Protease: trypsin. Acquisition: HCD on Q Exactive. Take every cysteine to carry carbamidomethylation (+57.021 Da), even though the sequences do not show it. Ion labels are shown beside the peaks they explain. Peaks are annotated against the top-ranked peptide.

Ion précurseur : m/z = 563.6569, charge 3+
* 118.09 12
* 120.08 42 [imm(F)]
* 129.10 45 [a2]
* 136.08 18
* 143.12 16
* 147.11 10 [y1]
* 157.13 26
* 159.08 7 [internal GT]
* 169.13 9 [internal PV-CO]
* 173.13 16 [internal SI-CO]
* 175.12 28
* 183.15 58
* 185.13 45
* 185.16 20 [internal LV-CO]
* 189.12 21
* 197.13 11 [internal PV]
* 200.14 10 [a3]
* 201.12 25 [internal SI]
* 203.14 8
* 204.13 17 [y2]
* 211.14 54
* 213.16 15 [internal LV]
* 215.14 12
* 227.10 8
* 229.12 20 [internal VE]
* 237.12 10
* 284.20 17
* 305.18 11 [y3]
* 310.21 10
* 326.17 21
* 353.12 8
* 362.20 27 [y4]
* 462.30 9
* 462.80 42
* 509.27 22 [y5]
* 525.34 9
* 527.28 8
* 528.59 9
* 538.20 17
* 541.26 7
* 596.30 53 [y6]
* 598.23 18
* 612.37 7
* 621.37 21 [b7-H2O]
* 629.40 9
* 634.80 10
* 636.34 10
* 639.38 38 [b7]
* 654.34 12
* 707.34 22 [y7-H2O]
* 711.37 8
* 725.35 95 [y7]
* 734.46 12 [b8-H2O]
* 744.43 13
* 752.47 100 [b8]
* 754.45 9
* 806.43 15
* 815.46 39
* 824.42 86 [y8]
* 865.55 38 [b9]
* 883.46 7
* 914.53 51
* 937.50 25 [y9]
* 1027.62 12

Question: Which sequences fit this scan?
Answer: GVAKPVSILVESFGTGK
Confidence: firm, 99%

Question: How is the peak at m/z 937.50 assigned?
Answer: The ion y9 accounts for m/z 937.50: the last 9 residues (LVESFGTGK), charge 1+.

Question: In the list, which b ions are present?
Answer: b7, b8 and b9.

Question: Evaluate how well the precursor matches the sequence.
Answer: Expected m/z 563.6576; deviation -1.2 ppm.

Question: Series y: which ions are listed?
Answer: y1, y2, y3, y4, y5, y6, y7, y8 and y9.